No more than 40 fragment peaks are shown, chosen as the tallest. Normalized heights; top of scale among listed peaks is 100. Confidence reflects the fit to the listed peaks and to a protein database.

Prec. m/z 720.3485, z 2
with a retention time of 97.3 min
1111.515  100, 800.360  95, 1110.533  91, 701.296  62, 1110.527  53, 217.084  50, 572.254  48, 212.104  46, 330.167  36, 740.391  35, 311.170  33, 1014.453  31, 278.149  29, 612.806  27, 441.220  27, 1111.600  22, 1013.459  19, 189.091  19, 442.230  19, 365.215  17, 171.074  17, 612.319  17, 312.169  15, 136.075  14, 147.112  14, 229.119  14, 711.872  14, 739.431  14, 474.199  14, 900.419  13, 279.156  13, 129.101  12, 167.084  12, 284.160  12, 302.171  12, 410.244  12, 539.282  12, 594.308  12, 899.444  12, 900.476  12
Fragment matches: 147.112 is y1, 278.149 is y2, 441.220 is y3, 572.254 is y4, 701.296 is y5, 800.360 is y6, 899.444 is y7, 1013.459 is y8, 1110.533 is y9, 612.319 is y10++, 217.084 is b2, 330.167 is b3, 129.101 is y1-H2O, 302.171 is a3, 212.104 is internal PN, 229.119 is internal DL, 311.170 is internal PNV, 442.230 is internal NVVE, 539.282 is internal PNVVE, 136.075 is imm(Y)
Suggested sequence: TDLPNVVEMYMK 99%
PTMs: none | Formula: C63H102N14O20S2 | Mass error: -0.8 ppm | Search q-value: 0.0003

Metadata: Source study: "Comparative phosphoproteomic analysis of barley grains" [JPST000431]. Recorded for this sample: organism: Hordeum vulgare; material: seed embryo; extract: phosphopeptide enrichment (HAMMOC). Protein digestion was performed with trypsin. Source instrument: TripleTOF 5600.